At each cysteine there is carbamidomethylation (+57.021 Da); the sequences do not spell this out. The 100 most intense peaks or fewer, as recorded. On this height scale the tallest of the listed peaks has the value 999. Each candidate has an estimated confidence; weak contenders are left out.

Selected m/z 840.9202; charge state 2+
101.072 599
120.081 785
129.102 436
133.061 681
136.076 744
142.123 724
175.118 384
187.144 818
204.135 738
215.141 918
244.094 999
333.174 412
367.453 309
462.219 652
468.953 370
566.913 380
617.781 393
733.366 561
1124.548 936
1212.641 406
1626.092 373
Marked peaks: 244.094 = internal-DQ; 1124.548 = y10; 215.141 = b2; 187.144 = a2; 136.076 = immonium Y; 204.135 = y2; 462.219 = y4; 101.072 = immonium Q; 733.366 = y7; 129.102 = y1-18; 333.174 = y3
Proposed peptide: LTDQVDYLSAIEEGK, probability 90%
Theoretical neutral mass: 1679.8254 Da
Precursor error: +0.3 ppm
Cleavages seen: 6 of 14
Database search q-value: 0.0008
From protein: DNA-directed RNA polymerase subunit beta (rpoB, Q0K606)
Location: 603-617
Taxon: Cupriavidus necator
Measured neutral mass: 1679.826 Da
Residues whose order the peaks leave open: L1-T2, D3-V5, D6-L8, S9-I11, G14-K15

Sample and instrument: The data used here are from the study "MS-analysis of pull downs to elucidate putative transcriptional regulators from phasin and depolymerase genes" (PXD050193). The sample was sourced from Cupriavidus necator H16. Proteolysis was carried out with trypsin. These spectra were measured on Q Exactive HF. Multiply charged fragments may be listed at their singly charged m/z, since the data were charge-deconvoluted.